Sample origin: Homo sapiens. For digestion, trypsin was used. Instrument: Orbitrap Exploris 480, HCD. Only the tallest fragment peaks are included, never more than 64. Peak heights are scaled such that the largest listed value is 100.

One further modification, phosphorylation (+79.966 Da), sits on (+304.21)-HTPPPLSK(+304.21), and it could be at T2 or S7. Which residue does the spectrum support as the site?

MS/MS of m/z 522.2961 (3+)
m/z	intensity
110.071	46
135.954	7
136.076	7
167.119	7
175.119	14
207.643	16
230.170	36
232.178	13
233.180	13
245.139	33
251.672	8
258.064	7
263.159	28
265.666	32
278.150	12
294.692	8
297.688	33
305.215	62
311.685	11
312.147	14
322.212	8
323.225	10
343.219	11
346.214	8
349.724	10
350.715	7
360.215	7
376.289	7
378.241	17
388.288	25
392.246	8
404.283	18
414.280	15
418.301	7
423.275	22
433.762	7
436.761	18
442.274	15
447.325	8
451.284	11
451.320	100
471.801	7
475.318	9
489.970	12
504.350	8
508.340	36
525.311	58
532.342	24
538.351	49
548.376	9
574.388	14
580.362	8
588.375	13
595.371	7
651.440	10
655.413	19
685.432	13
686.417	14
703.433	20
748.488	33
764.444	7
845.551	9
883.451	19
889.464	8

Agreement with y5(2+) at 423.275, y2 at 538.351 and y4 at 748.488 is found for T2 but not for S7. Modified at T2: (+304.21)-HT(+79.97)PPPLSK(+304.21).

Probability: 99%
Labelled peaks: y1 at 451.320, y2 at 538.351, y3 at 651.440, y4 at 748.488, y5 at 845.551, y5(2+) at 423.275, y6(2+) at 471.801, b1 at 442.274, b2(2+) at 312.147, b2-H3PO4 at 525.311, b2-H3PO4(2+) at 263.159, b3-H3PO4(2+) at 311.685, b4-H3PO4(2+) at 360.215, a1 at 414.280, imm. H at 110.071, intact tag at 305.215